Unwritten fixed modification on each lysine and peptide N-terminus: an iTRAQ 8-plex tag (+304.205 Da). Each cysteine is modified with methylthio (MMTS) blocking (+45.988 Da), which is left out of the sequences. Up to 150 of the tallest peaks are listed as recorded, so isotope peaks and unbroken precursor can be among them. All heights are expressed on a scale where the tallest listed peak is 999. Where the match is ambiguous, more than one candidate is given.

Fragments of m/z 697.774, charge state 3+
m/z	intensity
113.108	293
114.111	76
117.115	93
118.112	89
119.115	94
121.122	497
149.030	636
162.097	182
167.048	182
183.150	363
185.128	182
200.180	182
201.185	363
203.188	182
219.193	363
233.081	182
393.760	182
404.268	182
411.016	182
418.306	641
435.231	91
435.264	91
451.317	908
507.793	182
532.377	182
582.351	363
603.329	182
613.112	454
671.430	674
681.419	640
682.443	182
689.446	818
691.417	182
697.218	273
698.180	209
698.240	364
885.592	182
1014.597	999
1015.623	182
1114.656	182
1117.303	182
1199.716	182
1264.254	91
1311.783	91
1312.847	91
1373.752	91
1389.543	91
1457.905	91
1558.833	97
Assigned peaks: 113.108 reporter ion; 114.111 reporter ion; 117.115 reporter ion; 118.112 reporter ion; 119.115 reporter ion; 121.122 reporter ion; 451.317 y1; 582.351 y2; 671.430 b4-H2O; 681.419 y3; 689.446 b4; 1014.597 b7; 1311.783 b10
Proposed sequence: ILASPVELALVVMK
Match confidence: very likely
Runners-up: none found
Matched intensity: 42% | From protein: UDP-glucose:glycoprotein glucosyltransferase 1 (UGGT1, Q9NYU2) | Location: 334-347 | Protein's organism: Homo sapiens | Measured neutral mass: 2090.300 Da

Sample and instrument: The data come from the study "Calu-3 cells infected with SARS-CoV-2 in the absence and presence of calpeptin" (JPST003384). Sample species: Homo sapiens. Cell lysate proteins digested and fractionated (apparently cation exchange, CEX fractions); 85 min LC gradient on a TripleTOF 5600. Digested with trypsin. Measurements were performed with TripleTOF 5600 as the instrument.